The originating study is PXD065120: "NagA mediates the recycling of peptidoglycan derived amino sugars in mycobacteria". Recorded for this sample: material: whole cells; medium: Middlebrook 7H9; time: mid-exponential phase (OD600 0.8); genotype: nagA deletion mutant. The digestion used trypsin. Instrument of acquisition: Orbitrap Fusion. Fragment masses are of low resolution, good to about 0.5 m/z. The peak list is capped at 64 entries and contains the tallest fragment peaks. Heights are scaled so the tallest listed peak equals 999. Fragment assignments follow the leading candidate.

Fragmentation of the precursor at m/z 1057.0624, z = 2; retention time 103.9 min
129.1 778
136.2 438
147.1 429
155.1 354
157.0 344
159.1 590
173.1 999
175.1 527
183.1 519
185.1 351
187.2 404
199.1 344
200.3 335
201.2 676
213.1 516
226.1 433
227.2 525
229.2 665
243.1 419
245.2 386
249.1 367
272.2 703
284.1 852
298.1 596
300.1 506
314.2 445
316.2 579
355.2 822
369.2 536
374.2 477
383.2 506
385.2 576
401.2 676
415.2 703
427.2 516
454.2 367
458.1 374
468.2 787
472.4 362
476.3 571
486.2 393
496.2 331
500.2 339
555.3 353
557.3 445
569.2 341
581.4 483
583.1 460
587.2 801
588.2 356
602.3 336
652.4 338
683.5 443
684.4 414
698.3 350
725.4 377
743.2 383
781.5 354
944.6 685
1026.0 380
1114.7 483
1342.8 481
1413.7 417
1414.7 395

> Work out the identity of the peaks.
147.1 y1 | 284.1 y2 | 355.2 y3 | 468.2 y4 | 581.4 y5 | 652.4 y6 | 781.5 y7 | 944.6 y8 | 1114.7 y10 | 1342.8 y12 | 1413.7 y13 | 173.1 b2 | 272.2 b3 | 401.2 b4 | 587.2 b6 | 129.1 y1-H2O | 383.2 b4-H2O | 454.2 b5-H2O | 569.2 b6-H2O | 136.2 imm(Y) | 588.2 b6 iso1 | 1414.7 y13 iso1

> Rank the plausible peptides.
{"TAVEADLADLAVYEALLAHK": "99%"}

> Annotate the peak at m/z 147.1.
The peak at m/z 147.1 belongs to y1, i.e. the last residue (K), charge 1+.

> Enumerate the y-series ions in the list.
y1, y2, y3, y4, y5, y6, y7, y8, y10, y12 and y13.

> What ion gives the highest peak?
The identity of the m/z 173.1 peak is b2: the first 2 residues (TA), charge 1+.